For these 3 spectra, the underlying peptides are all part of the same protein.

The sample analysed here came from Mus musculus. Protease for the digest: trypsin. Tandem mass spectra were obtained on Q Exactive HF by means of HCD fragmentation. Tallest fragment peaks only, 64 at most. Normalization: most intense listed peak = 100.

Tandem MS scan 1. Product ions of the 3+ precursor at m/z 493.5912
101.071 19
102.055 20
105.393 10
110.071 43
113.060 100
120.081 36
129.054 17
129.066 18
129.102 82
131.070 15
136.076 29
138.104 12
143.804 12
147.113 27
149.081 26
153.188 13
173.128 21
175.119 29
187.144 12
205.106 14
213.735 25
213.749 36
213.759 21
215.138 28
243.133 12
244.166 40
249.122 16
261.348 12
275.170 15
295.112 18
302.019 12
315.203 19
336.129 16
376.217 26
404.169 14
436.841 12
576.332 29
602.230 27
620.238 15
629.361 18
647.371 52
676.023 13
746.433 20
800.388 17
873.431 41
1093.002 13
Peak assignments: 147.113 = y1, 275.170 = y2, 376.217 = y3, 576.332 = y5, 647.371 = y6, 746.433 = y7, 404.169 = b3, 620.238 = b5, 129.102 = y1-H2O, 629.361 = y6-H2O, 602.230 = b5-H2O, 102.055 = a1, 101.071 = immonium Q, 110.071 = immonium H
Potential peptides:
#1 EHHESIVASLTQK: 99%

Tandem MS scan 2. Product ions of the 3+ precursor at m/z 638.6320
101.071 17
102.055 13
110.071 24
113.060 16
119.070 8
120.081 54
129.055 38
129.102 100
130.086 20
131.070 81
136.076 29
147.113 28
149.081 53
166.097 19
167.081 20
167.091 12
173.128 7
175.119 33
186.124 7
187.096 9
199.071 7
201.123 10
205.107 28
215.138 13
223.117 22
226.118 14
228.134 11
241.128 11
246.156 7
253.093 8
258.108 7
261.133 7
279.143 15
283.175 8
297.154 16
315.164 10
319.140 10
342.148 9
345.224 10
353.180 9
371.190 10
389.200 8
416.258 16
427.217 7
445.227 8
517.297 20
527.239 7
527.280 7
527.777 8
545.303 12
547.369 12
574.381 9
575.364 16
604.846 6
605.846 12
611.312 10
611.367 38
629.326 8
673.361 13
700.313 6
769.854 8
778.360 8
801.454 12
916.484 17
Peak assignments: 175.119 = y1, 246.156 = y2, 345.224 = y3, 416.258 = y4, 545.303 = y5, 673.361 = y6, 801.454 = y7, 916.484 = y8, 342.148 = b3, 778.360 = y13-NH3++, 371.190 = internal-EAVA, 101.071 = immonium Q, 102.055 = immonium E, 110.071 = immonium H, 120.081 = immonium F
Potential peptides:
#1 [-17.0265]-QMVQEFDHDKQEAVAR: 99%

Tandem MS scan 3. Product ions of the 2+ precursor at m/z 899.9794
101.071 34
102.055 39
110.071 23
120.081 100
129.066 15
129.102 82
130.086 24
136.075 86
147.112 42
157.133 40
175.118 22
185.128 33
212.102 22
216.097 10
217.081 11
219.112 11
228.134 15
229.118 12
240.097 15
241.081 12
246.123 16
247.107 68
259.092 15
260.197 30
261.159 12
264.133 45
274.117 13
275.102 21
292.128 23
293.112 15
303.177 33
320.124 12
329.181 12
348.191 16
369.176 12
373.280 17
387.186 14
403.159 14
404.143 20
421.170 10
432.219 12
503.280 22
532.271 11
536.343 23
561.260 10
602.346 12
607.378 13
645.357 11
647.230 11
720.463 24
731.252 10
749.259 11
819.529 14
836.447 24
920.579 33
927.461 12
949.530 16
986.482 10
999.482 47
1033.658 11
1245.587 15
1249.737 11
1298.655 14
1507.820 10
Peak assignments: 147.112 = y1, 260.197 = y2, 373.280 = y3, 536.343 = y4, 607.378 = y5, 720.463 = y6, 819.529 = y7, 920.579 = y8, 1033.658 = y9, 1249.737 = y11, 1507.820 = y13, 292.128 = b2, 421.170 = b3, 129.102 = y1-H2O, 130.086 = y1-NH3, 274.117 = b2-H2O, 275.102 = b2-NH3, 403.159 = b3-H2O, 404.143 = b3-NH3, 647.230 = b5-H2O, 749.259 = b6-NH3, 1245.587 = b11-H2O, 101.071 = a1, 264.133 = a2, 348.191 = internal-LAY, 102.055 = immonium E, 136.075 = immonium Y
Potential peptides:
#1 QYEEDTLTVLAYLLK: 99%

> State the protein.
Centrosomal protein of 152 kDa (Cep152, A2AUM9).